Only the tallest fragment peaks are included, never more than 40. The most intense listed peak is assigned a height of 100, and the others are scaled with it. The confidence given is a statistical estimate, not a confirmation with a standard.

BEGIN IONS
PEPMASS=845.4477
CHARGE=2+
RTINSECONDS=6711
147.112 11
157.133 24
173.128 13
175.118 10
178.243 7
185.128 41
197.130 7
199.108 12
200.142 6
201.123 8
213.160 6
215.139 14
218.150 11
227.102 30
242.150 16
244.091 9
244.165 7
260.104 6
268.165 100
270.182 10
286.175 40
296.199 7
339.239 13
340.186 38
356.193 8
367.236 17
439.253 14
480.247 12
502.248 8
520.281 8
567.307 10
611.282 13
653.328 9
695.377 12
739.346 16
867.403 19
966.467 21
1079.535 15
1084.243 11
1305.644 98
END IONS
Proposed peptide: ALTVPELVQQMFDAK, 0.99
Modifications: none; Calculated monoisotopic mass: 1688.8807 Da; Precursor error: +0.1 ppm; Intensity explained: 78%; Bond coverage: 10 of 14; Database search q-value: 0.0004; Precursor neutral mass: 1688.881 Da
Peak labels:
- b3-H2O, 268.165
- y11, 1305.644
- b2, 185.128
- b3, 286.175
- int PEL, 340.186
- int PE, 227.102
- a2, 157.133
- y8, 966.467
- y7, 867.403
- b4-H2O, 367.236
- y6, 739.346
- int LT, 215.139
- int VPEL, 439.253
- y5, 611.282
- int PE-CO, 199.108
- y4, 480.247
- y2, 218.150
- y1, 147.112
- y11++, 653.328
- y2-NH3, 201.123
- int VQQ, 356.193
- int VP, 197.130
- int LV, 213.160
- int QM, 260.104

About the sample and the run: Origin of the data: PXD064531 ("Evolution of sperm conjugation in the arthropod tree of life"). Proteins were proteolysed with trypsin. Recorded on Orbitrap Fusion Lumos.